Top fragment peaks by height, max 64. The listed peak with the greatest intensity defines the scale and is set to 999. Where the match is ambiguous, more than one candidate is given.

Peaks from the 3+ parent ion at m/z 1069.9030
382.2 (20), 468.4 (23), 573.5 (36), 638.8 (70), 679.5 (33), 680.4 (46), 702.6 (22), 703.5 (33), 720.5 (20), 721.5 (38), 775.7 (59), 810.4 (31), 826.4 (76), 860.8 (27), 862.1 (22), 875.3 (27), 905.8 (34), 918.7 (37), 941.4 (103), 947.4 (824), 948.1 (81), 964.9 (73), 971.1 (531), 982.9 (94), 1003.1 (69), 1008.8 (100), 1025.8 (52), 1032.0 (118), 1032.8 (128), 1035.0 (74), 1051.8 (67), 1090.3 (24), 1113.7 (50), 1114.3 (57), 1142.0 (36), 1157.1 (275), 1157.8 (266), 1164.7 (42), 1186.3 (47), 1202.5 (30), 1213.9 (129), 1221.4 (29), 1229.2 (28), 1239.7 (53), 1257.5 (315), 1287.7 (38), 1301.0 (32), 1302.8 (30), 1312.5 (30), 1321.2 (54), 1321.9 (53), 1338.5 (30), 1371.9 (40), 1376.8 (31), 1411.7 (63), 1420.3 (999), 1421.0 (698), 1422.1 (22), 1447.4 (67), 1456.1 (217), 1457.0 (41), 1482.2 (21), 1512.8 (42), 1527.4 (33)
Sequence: LAIAPTQSISYVQNATSSVMPIVDQIER(+10)R(+10)
Certainty: near certain
Monoisotopic mass: 3206.6872 Da; Mass error: -0.0 ppm; Intensity explained: 57%; Bonds covered: 12 of 28; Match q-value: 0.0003; Organism: Staphylococcus aureus
What each peak is: y5+ (721.5) | y7++ (468.4) | y17++ (982.9) | y19++ (1113.7) | y20++ (1157.1) | y21++ (1213.9) | y22++ (1257.5) | y23++ (1321.2) | y24++ (1371.9) | y25++ (1420.3) | y25+++ (947.4) | y26++ (1456.1) | y26+++ (971.1) | y27+++ (1008.8) | y5-H2O+ (703.5) | y25-H2O+++ (941.4) | y18++ or b20++ (1032.0)

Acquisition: Organism: Staphylococcus aureus subsp. aureus str. Newman. The sample: strain: Newman; material: cells; medium: chemically defined medium without methionine; treatment: methionine addition after methionine deprivation; dose: 10 mM methionine. For digestion, trypsin was used. MS2 resolution: low (0.5 m/z tolerance).